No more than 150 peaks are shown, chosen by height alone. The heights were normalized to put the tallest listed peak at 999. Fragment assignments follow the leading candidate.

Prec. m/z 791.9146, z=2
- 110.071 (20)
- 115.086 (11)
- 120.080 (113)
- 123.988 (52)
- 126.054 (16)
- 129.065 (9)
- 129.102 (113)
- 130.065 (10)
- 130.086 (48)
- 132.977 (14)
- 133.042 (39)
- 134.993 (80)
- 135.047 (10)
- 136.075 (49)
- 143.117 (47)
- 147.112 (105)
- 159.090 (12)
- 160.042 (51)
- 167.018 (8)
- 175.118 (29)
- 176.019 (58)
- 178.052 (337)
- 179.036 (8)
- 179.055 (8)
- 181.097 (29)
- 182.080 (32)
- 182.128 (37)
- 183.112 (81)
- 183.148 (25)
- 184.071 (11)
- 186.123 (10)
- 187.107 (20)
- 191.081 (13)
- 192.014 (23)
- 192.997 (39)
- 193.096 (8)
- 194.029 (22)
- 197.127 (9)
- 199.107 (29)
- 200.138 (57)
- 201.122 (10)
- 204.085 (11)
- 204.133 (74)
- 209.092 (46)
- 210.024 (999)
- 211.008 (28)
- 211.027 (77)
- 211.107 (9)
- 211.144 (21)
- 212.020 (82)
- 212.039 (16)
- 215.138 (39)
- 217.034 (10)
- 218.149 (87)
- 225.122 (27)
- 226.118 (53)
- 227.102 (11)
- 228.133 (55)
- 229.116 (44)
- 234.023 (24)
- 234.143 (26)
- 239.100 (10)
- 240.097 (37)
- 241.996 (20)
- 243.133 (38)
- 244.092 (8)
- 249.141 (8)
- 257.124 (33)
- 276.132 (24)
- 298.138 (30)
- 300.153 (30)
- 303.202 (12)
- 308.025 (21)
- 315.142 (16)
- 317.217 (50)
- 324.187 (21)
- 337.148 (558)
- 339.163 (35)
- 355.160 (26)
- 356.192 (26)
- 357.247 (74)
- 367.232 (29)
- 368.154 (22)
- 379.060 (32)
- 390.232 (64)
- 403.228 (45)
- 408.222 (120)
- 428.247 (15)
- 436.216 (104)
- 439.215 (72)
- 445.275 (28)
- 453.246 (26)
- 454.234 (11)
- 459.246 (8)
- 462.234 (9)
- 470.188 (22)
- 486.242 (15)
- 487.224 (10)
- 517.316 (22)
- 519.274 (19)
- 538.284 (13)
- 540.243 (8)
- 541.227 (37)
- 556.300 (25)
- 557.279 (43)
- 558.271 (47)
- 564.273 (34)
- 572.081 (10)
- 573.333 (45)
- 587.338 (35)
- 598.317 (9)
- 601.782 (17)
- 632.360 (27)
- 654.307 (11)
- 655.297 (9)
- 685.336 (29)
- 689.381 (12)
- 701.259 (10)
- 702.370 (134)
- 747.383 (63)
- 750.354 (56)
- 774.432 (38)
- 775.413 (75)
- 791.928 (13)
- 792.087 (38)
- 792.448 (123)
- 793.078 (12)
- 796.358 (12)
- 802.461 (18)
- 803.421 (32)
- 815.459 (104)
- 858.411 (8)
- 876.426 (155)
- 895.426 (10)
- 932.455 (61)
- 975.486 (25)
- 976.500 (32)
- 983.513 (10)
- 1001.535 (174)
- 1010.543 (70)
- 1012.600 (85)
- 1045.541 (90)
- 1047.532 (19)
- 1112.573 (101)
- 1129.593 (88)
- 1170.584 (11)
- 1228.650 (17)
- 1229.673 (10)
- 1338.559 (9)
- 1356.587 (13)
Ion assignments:
m/z 129.102: y1-H2O
m/z 130.086: y1-NH3
m/z 147.112: y1
m/z 159.090: imm(W)
m/z 199.107: a2
m/z 200.138: y2-H2O
m/z 201.122: y2-NH3
m/z 209.092: b2-H2O
m/z 218.149: y2
m/z 227.102: b2
m/z 317.217: y3
m/z 337.148: b3-H2O
m/z 355.160: b3
m/z 356.192: internal QVQ
m/z 428.247: y4-NH3
m/z 436.216: b4-H2O
m/z 445.275: y4
m/z 453.246: internal PQVQ
m/z 564.273: b5-H2O
m/z 573.333: y5
m/z 702.370: y6
m/z 750.354: b6-H2O
m/z 815.459: y7
m/z 1001.535: y8
m/z 1112.573: y9-NH3
m/z 1129.593: y9
Suggested sequence: EPQVQWLEQQVAK
Probability: 0.99
Modifications: none
Calculated monoisotopic mass: 1581.8151 Da
Precursor mass error: -0.3 ppm
Explained intensity: 29%
Bond coverage: 11 of 12
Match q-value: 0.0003
From protein: Furin (FURIN, P09958)
Residues: 90-102
Measured neutral mass: 1581.815 Da
Order taken from the database: E1-P2

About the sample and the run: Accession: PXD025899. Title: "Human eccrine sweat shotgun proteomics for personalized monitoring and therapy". Source species: Homo sapiens. Sample details: material: eccrine sweat; clinical group: healthy. Proteins were digested with trypsin. Recorded on Q Exactive Plus. Fragments with a clear isotope pattern were recalculated as singly charged ions.